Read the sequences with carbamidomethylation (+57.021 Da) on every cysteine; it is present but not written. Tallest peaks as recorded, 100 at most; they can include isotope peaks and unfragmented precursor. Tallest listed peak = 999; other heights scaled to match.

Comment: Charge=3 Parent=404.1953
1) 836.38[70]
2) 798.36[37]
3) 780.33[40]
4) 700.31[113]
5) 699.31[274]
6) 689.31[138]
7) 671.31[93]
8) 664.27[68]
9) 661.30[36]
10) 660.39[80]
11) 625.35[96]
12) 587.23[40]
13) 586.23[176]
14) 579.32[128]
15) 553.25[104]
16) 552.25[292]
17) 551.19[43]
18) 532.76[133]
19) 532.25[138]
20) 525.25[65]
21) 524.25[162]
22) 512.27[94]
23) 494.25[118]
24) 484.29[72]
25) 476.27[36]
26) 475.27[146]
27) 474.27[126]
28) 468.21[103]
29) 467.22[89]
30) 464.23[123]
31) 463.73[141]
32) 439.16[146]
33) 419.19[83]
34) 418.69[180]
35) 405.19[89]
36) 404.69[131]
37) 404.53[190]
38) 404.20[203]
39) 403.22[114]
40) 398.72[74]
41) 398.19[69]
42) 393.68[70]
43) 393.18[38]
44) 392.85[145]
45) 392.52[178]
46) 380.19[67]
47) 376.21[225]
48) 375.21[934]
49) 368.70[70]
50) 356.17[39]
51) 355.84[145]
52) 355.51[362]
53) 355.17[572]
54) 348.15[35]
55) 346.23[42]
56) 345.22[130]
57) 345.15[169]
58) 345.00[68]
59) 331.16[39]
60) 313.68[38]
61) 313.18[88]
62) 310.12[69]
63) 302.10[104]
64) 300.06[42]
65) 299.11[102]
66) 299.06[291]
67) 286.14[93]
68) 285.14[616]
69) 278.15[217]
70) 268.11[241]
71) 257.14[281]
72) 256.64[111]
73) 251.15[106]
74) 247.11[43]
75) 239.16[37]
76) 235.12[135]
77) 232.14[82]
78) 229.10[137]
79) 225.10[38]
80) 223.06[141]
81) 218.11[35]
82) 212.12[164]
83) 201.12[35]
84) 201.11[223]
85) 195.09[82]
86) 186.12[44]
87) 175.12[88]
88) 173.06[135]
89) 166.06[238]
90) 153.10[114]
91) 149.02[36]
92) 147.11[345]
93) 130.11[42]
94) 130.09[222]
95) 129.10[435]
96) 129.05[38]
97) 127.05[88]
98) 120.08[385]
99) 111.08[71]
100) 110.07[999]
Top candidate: FHGDELHPMK, probability 99%
PTMs: none
Theoretical neutral mass: 1209.5601 Da
Precursor mass error: +3.3 ppm
Backbone bonds with an ion: 7 of 9
Source protein: Probable imidazolonepropionase (AMDHD1, Q96NU7)
Order taken from the database: G3-E5
Peak assignments: 147.11 y1 | 278.15 y2 | 375.21 y3 | 512.27 y4 | 256.64 y4^2 | 625.35 y5 | 313.18 y5^2 | 463.73 y8^2 | 532.25 y9^2 | 355.17 y9^3 | 285.14 b2 | 586.23 b5 | 699.31 b6 | 418.69 b7^2 | 467.22 b8^2 | 129.10 y1-H2O | 130.09 y1-NH3 | 494.25 y4-H2O | 368.70 y6-H2O^2 | 257.14 a2 | 398.19 precursor-H2O^3 | 404.20 precursor^3 | 173.06 int(GD) | 195.09 int(HG) | 201.11 int(PM-CO) | 229.10 int(PM) | 235.12 int(HP) | 251.15 int(LH) | 302.10 int(GDE) | 310.12 int(HGD) | 380.19 int(ELH) | 439.16 int(HGDE) | 110.07 imm. H | 120.08 imm. F | 111.08 imm. H isotope | 130.11 y1-H2O isotope | 286.14 b2 isotope | 313.68 y5^2 isotope | 355.51 y9^3 isotope | 355.84 y9^3 2nd isotope | 356.17 y9^3 3rd isotope | 376.21 y3 isotope | 404.53 precursor^3 isotope | 419.19 b7^2 isotope | 464.23 y8^2 isotope | 532.76 y9^2 isotope | 587.23 b5 isotope | 700.31 b6 isotope

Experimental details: Material from Homo sapiens was analysed. Tandem mass spectra were obtained by HCD.